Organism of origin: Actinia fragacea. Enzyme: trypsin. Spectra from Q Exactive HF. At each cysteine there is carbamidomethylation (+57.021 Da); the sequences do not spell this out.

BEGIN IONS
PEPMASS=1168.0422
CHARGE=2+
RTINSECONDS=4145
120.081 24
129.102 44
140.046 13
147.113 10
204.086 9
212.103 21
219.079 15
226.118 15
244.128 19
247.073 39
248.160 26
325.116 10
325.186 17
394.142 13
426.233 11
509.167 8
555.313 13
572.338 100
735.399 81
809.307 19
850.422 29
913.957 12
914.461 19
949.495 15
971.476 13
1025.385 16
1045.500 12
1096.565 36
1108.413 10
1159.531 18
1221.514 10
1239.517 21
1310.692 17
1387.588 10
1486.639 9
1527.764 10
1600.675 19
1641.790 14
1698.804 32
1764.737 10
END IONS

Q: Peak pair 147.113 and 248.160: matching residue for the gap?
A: The distance between the peaks is 101.047, which fits the residue mass of threonine (T), 101.048.

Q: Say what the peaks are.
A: 572.338: y5, 735.399: y6, 129.102: y1-H2O, 247.073: b2, 1096.565: y9, 1698.804: y15, 850.422: y7, 248.160: y2, 120.081: F immonium, 1239.517: b11, 212.103: int. PN, 1600.675: b14, 244.128: int. DK, 914.461: y16^2+ isotope, 809.307: b7, 1159.531: prec-NH3^2+, 325.186: int. PNI, 1310.692: y11, 1025.385: b9, 949.495: y8, 219.079: a2, 1641.790: y14, 394.142: b3, 971.476: y17^2+, 555.313: y5-NH3, 913.957: y16^2+, 426.233: int. PNIT, 1221.514: b11-H2O, 147.113: y1, 1108.413: b10-H2O, 509.167: b4

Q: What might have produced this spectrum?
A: DMFDKGDSETIFVDYPNITK, very high

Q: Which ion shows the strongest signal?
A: m/z 572.338 is identified as y5, representing the last 5 residues (PNITK), charge 1+.

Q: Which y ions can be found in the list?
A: y1, y2, y5, y6, y7, y8, y9, y11, y14, y15, y16 and y17.

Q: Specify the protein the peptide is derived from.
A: Pyruvate kinase (LOC116300021, A0A6P8I9C5, Actinia tenebrosa), residues 145 to 164.

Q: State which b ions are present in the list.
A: b2, b3, b4, b7, b9, b11 and b14.